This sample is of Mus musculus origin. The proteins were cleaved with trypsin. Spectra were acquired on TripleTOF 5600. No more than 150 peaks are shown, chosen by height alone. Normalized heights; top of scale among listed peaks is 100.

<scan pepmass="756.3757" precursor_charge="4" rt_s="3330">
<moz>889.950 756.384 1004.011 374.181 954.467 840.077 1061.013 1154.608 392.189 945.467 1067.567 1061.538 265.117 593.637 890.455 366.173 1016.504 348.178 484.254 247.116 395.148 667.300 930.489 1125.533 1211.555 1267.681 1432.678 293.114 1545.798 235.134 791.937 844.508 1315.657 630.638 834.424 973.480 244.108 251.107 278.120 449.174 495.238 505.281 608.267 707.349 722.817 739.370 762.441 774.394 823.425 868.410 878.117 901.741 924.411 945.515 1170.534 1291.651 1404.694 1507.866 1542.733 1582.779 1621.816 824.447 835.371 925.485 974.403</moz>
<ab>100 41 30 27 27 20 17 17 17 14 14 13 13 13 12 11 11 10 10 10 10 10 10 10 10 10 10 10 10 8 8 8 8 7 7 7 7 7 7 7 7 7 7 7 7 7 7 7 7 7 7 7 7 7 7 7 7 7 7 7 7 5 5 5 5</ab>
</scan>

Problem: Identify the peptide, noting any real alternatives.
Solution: EYVLFSYNVEPVYQHSHTGYYVLSK, 99%

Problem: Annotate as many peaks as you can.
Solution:
a2+	265.117
b2+	293.114
b3+	392.189
y15+++	593.637
b6+	739.370
y21+++	840.077
y15++	889.950
y15++ iso1	890.455
y8+	930.489
y16-H2O++	945.467
y16++	954.467
y17++	1004.011
y18++	1061.013
y9+	1067.567
y10+	1154.608
y11+	1291.651
y13+	1582.779

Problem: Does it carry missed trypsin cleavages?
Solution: None were missed.

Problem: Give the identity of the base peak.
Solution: At m/z 889.950: y15++, corresponding to the last 15 residues (PVYQHSHTGYYVLSK), charge 2+.

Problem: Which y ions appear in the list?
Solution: y8, y9, y10, y11, y13, y15, y16, y17, y18 and y21.